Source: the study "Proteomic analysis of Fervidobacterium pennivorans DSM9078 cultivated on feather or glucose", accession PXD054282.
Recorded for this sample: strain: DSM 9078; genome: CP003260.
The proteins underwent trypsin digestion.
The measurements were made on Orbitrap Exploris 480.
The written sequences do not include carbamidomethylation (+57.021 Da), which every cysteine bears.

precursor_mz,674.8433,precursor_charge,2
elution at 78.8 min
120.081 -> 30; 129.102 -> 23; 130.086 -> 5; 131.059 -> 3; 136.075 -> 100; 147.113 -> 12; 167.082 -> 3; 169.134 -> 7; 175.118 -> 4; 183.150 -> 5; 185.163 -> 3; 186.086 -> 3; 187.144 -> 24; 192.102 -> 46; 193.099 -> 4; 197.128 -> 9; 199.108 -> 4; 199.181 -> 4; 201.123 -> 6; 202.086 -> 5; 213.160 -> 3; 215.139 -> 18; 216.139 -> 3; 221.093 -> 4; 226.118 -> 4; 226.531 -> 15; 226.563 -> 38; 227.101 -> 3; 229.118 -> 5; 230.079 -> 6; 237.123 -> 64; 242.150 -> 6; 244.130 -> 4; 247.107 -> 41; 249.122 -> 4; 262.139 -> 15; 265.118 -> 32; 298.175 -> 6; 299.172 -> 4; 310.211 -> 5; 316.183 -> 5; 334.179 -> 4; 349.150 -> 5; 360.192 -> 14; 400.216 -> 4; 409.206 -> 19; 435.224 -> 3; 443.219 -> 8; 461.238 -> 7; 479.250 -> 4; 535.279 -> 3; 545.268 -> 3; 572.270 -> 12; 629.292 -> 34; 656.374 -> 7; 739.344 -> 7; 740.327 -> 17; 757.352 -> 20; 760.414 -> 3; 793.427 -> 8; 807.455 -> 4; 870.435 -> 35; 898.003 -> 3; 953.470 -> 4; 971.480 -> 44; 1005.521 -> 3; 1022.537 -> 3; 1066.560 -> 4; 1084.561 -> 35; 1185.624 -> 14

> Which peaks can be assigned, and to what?
147.11 y1 +K | 262.14 y2 +D | 409.21 y3 +F | 572.27 y4 +Y | 629.29 y5 +G | 757.35 y6 +Q | 870.44 y7 +L | 971.48 y8 +T | 1084.56 y9 +L | 1185.62 y10 +T | 265.12 b2 +YT | 479.25 b4 +LT | 129.10 y1-H2O | 130.09 y1-NH3 | 244.13 y2-H2O | 739.34 y6-H2O | 740.33 y6-NH3 | 953.47 y8-H2O | 1066.56 y9-H2O | 247.11 b2-H2O | 360.19 b3-H2O | 461.24 b4-H2O | 237.12 a2 | 186.09 int QG | 187.14 int TL-CO | 197.13 int TL-H2O | 215.14 int TL | 221.09 int GY | 242.15 int LQ | 299.17 int LQG | 349.15 int QGY | 400.22 int TLQG | 120.08 F immonium | 136.08 Y immonium

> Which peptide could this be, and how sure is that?
YTLTLQGYFDK (99%)

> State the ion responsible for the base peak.
The signal at m/z 136.075 corresponds to Y immonium, namely the immonium ion of tyrosine.

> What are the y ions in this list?
y1, y2, y3, y4, y5, y6, y7, y8, y9 and y10.